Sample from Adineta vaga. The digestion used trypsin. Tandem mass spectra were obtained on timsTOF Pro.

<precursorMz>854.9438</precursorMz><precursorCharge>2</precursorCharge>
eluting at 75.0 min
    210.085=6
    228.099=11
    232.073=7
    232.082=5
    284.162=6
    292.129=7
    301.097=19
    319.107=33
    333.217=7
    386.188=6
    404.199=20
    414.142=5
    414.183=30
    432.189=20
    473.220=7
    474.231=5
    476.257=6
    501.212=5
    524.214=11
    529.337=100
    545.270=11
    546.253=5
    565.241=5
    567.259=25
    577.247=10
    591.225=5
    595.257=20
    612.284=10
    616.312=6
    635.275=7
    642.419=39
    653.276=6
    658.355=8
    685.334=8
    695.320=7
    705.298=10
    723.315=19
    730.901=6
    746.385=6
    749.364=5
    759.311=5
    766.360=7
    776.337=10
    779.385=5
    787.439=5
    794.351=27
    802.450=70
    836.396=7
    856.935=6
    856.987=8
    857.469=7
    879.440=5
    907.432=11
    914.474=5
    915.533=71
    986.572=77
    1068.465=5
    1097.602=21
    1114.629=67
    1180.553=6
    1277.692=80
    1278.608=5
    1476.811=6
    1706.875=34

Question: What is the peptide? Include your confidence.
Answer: AC[Carbamidomethyl]SIYQALC[Carbamidomethyl]LPVSVK
Certainty: 0.99

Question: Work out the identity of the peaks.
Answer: 232.073 b2 | 284.162 PVS internal | 292.129 YQ internal | 301.097 b3-18 | 319.107 b3 | 333.217 y3 | 404.199 a4 | 414.183 b4-18 | 432.189 b4 | 473.220 QALC[Carbamidomethyl] internal | 529.337 y5 | 567.259 a5 | 577.247 b5-18 | 595.257 b5 | 642.419 y6 | 695.320 a6 | 705.298 b6-18 | 723.315 b6 | 730.901 y13-17^2 | 766.360 a7 | 776.337 b7-18 | 794.351 b7 | 802.450 y7 | 879.440 a8 | 907.432 b8 | 915.533 y8 | 986.572 y9 | 1097.602 y10-17 | 1114.629 y10 | 1180.553 b10 | 1277.692 y11

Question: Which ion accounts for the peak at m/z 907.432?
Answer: Peak at m/z 907.432, assigned b8: the first 8 residues (ACSIYQAL), charge 1+.